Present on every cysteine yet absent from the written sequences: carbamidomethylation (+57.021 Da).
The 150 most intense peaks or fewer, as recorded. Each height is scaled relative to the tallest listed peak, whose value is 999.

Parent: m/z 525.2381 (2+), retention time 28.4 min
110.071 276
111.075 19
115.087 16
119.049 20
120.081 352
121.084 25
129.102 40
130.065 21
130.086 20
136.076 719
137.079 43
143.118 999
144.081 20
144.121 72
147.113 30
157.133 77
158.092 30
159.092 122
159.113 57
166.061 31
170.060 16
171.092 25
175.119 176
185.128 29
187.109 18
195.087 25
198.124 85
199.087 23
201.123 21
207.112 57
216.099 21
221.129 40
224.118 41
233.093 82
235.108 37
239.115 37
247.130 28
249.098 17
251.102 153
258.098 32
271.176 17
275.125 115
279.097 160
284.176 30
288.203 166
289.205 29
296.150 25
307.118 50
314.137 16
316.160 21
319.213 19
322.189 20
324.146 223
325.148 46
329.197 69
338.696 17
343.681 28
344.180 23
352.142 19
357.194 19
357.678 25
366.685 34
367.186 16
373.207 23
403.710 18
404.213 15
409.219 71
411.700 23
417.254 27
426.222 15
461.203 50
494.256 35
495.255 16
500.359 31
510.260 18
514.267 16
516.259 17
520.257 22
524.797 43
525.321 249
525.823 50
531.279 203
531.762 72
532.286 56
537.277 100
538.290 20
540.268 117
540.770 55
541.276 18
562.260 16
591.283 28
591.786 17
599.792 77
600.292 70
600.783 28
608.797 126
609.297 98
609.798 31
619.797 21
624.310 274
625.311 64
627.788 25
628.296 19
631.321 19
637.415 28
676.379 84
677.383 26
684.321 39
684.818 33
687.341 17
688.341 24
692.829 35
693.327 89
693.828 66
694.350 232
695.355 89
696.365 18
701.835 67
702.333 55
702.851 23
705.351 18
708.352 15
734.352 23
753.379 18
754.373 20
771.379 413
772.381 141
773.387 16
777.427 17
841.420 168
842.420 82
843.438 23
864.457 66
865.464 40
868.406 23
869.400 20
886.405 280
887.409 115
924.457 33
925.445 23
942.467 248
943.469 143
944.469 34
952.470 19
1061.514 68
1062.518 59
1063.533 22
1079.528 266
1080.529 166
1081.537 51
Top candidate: YDFSQSFR
How sure: 0.99
Modified residues: none | Elemental formula: C48H64N12O15 | Calculated mass: 1048.4614 Da | Share of listed intensity explained: 29% | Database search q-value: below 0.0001 | Observed mass: 1048.462 Da | Stretches of unproven order: none
Peaks accounted for: 120.081 immonium F, 121.084 immonium F 13C, 136.076 immonium Y, 137.079 immonium Y 13C, 158.092 y(1)-NH3, 175.119 y(1), 251.102 a(2), 279.097 b(2), 322.189 y(2), 409.219 y(3), 537.277 y(4), 624.310 y(5), 625.311 y(5) 13C, 771.379 y(6), 772.381 y(6) 13C, 773.387 y(6) 13C2, 886.405 y(7), 887.409 y(7) 13C

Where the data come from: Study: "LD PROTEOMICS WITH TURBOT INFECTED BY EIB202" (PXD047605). The sample under study is from Scophthalmus maximus. Conditions of this sample: material: liver lipid droplets; time: 48 hours post-injection; treatment: PBS injection (control). Digestion of the proteins employed trypsin. Peptides were fragmented with HCD and the spectra were recorded on Q Exactive HF.